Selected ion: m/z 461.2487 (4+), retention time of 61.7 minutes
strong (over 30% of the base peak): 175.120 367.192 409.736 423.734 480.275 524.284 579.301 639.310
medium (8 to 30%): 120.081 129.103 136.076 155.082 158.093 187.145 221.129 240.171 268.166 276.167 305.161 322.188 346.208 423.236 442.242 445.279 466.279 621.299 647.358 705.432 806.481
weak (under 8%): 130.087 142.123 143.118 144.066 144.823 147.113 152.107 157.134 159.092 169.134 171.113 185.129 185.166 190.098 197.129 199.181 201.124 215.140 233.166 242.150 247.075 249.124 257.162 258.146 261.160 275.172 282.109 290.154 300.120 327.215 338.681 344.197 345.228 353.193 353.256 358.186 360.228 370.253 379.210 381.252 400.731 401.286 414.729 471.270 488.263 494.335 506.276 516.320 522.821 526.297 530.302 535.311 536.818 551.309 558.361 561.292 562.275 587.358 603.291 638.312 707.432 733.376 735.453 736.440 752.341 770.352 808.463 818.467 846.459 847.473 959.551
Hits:
#1 AVRN(deam)HPGLLLMDTTFR	almost certain, 99%
Mods: deamidation on N4 | Elemental formula: C81H132N24O23S | Monoisotopic mass: 1840.9618 Da | Mass error: +2.1 ppm | Intensity explained: 65% | Protein: Pyruvate carboxylase, mitochondrial (PC, P11498) | Residues: 556-571 | Species: Homo sapiens | Neutral mass: 1840.966 Da | Order taken from the database: A1-V2
Assignments:
ion	m/z
b8²⁺	423.734
b7²⁺	367.192
b5	579.301
b9²⁺	480.275
y5	639.310
y4	524.284
y1	175.120
imm. F	120.081
y3	423.236
y5-H2O	621.299
int(PGL)	268.166
y2	322.188
b4	442.242
int(PG)	155.082
int(TF-CO)	221.129
y2-NH3	305.161
y1-NH3	158.093
int(PGLL)	381.252
b10²⁺	536.818
b6²⁺	338.681
b8	846.459
y6-H2O	752.341
b7-H2O²⁺	358.186
y6	770.352
b7	733.376
b3	327.215
b5-H2O	561.292
int(TF)	249.124
b5²⁺	290.154
b5-NH3	562.275
b9	959.551
b9-H2O²⁺	471.270
a8	818.467
a5	551.309
b8-H2O²⁺	414.729
b2	171.113
a2	143.118
int(MD)	247.075
int(PGLLL)	494.335
y4-H2O	506.276

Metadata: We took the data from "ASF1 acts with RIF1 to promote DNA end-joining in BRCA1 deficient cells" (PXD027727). Sample from Homo sapiens. Recorded for this sample: strain: HEK293T; material: cells; genotype: SFB tag knock-in at endogenous RIF1 N-terminus; treatment: bait: SFB-RIF1; extract: soluble fraction, tandem affinity purification. The digest was prepared with trypsin. Instrument: Q Exactive HF; fragmentation: HCD.